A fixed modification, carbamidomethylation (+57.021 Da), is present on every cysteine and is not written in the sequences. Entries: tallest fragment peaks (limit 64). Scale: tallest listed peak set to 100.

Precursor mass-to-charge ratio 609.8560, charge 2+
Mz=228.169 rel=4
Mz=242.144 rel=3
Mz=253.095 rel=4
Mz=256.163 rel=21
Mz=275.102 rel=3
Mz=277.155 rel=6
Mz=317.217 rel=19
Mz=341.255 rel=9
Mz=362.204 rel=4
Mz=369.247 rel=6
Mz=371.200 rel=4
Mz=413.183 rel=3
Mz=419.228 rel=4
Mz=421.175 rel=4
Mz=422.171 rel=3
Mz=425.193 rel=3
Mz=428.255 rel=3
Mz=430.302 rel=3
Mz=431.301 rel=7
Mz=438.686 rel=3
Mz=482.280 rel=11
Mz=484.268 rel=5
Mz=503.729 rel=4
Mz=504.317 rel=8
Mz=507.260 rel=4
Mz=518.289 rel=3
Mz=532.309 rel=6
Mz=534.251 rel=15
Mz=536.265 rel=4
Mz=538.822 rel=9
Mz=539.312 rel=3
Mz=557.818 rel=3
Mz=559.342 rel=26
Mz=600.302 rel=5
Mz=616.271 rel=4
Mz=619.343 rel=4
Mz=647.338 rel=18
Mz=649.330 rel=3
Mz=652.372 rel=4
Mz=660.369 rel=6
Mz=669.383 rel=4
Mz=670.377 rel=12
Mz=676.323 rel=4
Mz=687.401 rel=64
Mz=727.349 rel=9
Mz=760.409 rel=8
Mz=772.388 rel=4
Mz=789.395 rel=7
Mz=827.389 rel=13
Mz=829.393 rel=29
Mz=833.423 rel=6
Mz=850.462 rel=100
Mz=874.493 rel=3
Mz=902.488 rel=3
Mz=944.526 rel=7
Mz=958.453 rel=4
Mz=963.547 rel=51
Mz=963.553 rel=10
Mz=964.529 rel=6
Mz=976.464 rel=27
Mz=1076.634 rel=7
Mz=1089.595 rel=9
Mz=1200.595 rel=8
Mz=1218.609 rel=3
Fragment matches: 228.169: a3, 256.163: b3, 277.155: internal LY, 317.217: y3, 341.255: a4, 369.247: b4, 430.302: y4, 482.280: y8++, 504.317: a5, 532.309: b5, 534.251: internal LYQE, 538.822: y9++, 559.342: y5, 660.369: b6, 669.383: y6-H2O, 670.377: y6-NH3, 687.401: y6, 772.388: b7-NH3, 850.462: y7, 874.493: a8, 902.488: b8, 963.553: y8, 1076.634: y9
What it could be:
  AAILYQEILGK, probability 0.99
Modifications: none
Formula: C57H95N13O16
Mass error: -3.7 ppm
Bond coverage: 7 of 10
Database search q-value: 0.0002
From protein: Uncharacterized protein (Amuc_0715, B2UQ17)
Position in protein: 191-201
Species: Akkermansia muciniphila
Stretches of unproven order: L9-K11

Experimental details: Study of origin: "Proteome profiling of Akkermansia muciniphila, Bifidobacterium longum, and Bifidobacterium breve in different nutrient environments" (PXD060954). The sample analysed here came from Akkermansia muciniphila ATCC BAA-835. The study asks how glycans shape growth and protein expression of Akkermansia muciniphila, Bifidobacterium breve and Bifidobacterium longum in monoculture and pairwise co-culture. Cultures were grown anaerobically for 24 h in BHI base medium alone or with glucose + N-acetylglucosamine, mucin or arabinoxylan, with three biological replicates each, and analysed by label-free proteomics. The sample: strain: ATCC BAA-835; treatment: monoculture; medium: BHI base medium; material: cell pellet; time: 24 h. Enzyme: trypsin. Instrument = timsTOF Pro.